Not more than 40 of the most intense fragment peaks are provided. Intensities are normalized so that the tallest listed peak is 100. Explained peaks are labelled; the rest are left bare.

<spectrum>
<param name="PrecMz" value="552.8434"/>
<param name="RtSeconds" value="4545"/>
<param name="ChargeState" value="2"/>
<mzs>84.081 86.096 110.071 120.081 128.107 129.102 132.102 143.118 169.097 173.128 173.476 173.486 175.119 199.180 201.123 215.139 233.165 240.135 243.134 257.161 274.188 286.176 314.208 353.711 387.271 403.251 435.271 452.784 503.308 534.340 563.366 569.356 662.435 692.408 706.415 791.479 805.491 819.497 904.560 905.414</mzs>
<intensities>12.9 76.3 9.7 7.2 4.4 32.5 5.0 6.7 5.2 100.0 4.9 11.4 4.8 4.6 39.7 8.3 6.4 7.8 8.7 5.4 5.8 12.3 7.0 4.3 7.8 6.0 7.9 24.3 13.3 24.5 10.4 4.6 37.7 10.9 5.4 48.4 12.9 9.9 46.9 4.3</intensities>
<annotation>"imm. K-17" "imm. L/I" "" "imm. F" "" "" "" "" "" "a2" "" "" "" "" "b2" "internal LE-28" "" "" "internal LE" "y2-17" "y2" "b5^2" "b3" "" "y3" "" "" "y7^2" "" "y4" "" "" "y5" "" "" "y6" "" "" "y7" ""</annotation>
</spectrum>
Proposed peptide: SILEKFIRV
Conf.: firm
Precursor mass error: +1.8 ppm; Matched intensity: 71%; Bond coverage: 6 of 8; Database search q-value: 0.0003; Source protein: Kinetochore-associated protein 1 (KNTC1, P50748); Observed mass: 1103.672 Da; Residues the ladder does not order: S1-I2, R8-V9

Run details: The sample material stems from Homo sapiens. Experimental condition: run type: fraction series; strain: SK-N-MC expressing HLA-A*02:01; material: cells; health: Ewing sarcoma; treatment: interferon gamma; dose: 100 IU/mL; time: 24 h; extract: HLA class I peptides (bb7.2 immunoprecipitation); fraction: 2. The peptides were not produced by a protease digestion step. Acquisition details: instrument Orbitrap Fusion, fragmentation HCD.